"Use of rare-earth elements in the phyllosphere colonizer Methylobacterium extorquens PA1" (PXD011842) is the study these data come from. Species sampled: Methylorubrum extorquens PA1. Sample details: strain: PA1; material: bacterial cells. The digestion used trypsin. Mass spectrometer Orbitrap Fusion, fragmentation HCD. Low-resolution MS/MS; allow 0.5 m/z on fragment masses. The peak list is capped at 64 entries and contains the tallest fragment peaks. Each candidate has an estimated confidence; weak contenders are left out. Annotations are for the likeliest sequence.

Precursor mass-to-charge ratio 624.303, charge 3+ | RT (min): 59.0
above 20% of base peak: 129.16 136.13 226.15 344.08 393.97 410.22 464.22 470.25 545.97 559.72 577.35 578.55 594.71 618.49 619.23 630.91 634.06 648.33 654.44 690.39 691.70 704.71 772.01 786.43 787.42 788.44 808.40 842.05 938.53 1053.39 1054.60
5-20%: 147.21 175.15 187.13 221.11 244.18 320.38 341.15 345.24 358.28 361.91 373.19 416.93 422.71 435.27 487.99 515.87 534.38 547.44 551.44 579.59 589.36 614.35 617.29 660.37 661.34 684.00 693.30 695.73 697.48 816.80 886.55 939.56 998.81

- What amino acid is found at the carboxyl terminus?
  Arginine (R)

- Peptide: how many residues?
  Its length is 16 residues.

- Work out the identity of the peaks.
  immonium Y = 136.13, y1 = 175.15, b3^2 = 187.13, b2-H2O = 226.15, b2 = 244.18, b3 = 373.19, y4 = 464.22, y5 = 577.35, b5 = 617.29, parent-H2O^3 = 618.49, y6 = 690.39, b8 = 938.53, b8 iso1 = 939.56, b9 = 1053.39

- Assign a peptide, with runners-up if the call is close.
  1) SREDESYADKLLSAMR (confident)

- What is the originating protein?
  Decarboxylating 6-phosphogluconate dehydrogenase (gnd, A0AAX3WGV5), residues 299 to 314 (other genes whose proteins hold it: 1).

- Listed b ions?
  b2, b3, b5, b8 and b9.